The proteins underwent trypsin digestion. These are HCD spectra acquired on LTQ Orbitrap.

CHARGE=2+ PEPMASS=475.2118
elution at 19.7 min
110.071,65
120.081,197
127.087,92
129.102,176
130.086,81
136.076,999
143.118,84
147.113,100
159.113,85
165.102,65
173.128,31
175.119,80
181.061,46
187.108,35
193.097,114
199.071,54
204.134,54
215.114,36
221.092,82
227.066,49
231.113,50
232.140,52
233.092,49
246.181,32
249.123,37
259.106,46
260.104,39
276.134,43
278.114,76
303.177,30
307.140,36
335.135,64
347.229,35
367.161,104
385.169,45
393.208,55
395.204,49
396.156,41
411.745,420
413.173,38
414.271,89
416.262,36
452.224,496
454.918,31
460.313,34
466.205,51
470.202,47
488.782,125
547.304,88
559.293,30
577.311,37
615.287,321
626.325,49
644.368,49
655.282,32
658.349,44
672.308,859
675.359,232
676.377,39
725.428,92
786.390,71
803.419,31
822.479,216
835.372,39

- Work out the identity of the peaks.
  175.119 y(1); 232.140 y(2); 395.204 y(3); 452.224 y(4); 615.287 y(5); 672.308 y(6); 835.372 y(7); 278.114 b(3); 335.135 b(4); 215.114 y(2)-NH3; 655.282 y(6)-NH3; 260.104 b(3)-H2O; 307.140 a(4); 466.205 parent-H2O^2; 193.097 internal-GY-CO; 221.092 internal-GY; 136.076 imm Y

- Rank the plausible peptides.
  GGYGYGYGR [almost certain]

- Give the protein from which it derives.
  RNA-binding protein 3 (RBM3, P98179), residues 123 to 131.

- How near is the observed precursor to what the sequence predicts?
  theoretical_mz=475.2118; error=+0.1 ppm.

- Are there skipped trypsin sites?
  It has none.